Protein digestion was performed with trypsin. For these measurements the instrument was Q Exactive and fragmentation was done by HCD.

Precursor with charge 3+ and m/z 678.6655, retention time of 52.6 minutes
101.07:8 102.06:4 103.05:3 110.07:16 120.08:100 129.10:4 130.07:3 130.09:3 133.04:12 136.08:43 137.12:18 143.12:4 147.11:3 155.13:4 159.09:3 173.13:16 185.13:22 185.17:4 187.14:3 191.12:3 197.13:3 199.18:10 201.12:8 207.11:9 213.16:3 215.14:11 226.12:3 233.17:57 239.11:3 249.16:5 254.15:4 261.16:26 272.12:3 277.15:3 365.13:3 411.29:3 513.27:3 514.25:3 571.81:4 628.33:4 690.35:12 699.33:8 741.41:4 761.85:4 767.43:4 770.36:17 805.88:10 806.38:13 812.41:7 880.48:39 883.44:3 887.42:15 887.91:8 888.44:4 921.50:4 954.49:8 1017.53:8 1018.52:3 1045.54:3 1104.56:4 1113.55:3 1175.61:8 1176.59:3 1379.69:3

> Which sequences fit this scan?
FLYAC[Carbamidomethyl]GFASHPNEELLR[Label:13C(6)15N(4)], near certain, 99%

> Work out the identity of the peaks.
120.08 (immonium F) | 233.17 (a2+) | 136.08 (immonium Y) | 880.48 (y7+) | 261.16 (b2+) | 185.13 (y1+) | 770.36 (y13++) | 110.07 (immonium H) | 887.42 (y15++) | 806.38 (y14++ isotope) | 690.35 (y12++) | 133.04 (immonium C(cam)) | 805.88 (y14++) | 1017.53 (y8+) | 1175.61 (y10+) | 249.16 (internal-LY-CO) | 761.85 (y13-NH3++) | 1104.56 (y9+) | 102.06 (immonium E) | 411.29 (y3+) | 365.13 (internal-C[Carbamidomethyl]GF) | 1379.69 (y12+) | 277.15 (internal-LY)